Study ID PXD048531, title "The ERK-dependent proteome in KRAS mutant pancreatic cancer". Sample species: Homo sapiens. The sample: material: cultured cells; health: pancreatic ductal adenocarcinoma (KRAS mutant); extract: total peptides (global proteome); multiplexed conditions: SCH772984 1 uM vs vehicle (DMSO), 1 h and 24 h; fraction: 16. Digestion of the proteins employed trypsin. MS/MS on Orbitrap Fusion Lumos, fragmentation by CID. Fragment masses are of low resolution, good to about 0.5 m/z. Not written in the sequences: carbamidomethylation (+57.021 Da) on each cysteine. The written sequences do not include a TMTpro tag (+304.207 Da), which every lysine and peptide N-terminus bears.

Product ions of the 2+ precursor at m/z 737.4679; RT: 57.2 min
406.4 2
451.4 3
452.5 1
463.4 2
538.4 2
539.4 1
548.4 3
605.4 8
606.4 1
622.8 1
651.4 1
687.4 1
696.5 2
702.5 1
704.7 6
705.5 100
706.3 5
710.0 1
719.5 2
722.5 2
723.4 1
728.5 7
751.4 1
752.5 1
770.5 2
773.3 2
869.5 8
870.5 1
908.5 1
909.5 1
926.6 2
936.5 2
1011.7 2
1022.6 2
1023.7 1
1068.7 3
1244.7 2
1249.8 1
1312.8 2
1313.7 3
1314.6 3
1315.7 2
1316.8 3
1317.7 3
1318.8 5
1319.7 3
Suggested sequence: TGPPLVGPK (prob. 0.99)
Monoisotopic mass: 1472.9212 Da; Backbone bonds with an ion: 6 of 8; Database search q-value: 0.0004; Protein: Ribosomal RNA-processing protein 8 (RRP8, O43159); Position in protein: 432-440; Organism: Homo sapiens; Observed mass: 1472.921 Da; Order taken from the database: P3-L5
Fragment annotation:
y1 451.4
y2 548.4
y3 605.4
y4 704.7
y7 1011.7
y8 1068.7
b2 463.4
b5 770.5
b6 869.5
b7 926.6
precursor-H2O 2+ 728.5
y3 13C 606.4
b6 13C 870.5